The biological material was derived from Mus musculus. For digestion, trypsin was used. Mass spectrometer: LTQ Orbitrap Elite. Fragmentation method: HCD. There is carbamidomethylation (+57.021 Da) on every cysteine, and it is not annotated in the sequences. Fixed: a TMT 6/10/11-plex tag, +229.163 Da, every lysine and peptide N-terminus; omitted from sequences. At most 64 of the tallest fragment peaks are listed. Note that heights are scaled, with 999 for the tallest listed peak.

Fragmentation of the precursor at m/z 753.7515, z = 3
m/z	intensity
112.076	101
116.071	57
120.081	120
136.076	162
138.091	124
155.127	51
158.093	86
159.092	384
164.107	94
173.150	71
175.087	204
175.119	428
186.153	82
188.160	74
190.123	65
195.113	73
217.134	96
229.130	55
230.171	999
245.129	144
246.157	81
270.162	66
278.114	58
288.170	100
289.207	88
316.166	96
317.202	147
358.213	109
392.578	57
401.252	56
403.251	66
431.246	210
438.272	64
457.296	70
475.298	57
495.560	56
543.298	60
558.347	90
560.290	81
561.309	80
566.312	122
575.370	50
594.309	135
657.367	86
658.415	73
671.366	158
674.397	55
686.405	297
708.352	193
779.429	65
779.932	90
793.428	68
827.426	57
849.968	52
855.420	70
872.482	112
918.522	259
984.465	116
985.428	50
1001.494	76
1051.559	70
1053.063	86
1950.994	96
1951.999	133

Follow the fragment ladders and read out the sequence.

Precursor m/z = 753.7515, charge = 3+, neutral mass = 2258.233 Da.

y series, C-terminal residue first, counted from water plus a proton (19.018):
y1 175.119: +156.101 = R
y? 561.309: +386.190 = a gap, left open
y? 674.397: +113.088 = L/I
y? 918.522: +244.125 = maybe F + P, or L/I + M; order not shown
From the last y ion to the intact peptide (MH+): 1340.72 = a gap, left open

b ladder, read from the N-terminal end, beginning with a proton (1.007):
b1 317.202: +316.195 = S with the terminal +229.16
b2 431.246: +114.044 = N
b3 594.309: +163.063 = Y
b4 708.352: +114.043 = N
b5 855.420: +147.068 = F
b6 984.465: +129.045 = E

Between the cleavages of b 984.465 and y 918.522, by the precursor mass: 357.26 = K(+229.16)

Result: SNYNFEK[gap 244.125]L[gap 386.190]R, incomplete where a mass is shown. Mass does not tell L from I, so L stands for either.

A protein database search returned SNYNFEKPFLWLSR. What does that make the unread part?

The gap of 244.125 is PF, calculated 244.121.
The gap of 386.190 is WLS, calculated 386.195.
Whole peptide: calculated 2258.225 Da, measured 2258.233.

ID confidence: 99%
Peak assignments: [(175.12, "y1"), (561.31, "y4"), (674.40, "y5"), (918.52, "y7"), (317.20, "b1"), (431.25, "b2"), (594.31, "b3"), (708.35, "b4"), (855.42, "b5"), (984.47, "b6"), (671.37, "b7^2"), (793.43, "b9^2"), (849.97, "b10^2"), (158.09, "y1-17"), (358.21, "y3-17"), (657.37, "y5-17"), (289.21, "a1"), (403.25, "a2"), (566.31, "a3"), (827.43, "a5"), (217.13, "internal PF-28"), (245.13, "internal PF"), (278.11, "internal NY"), (120.08, "immonium F"), (136.08, "immonium Y"), (159.09, "immonium W"), (230.17, "cleaved tag")]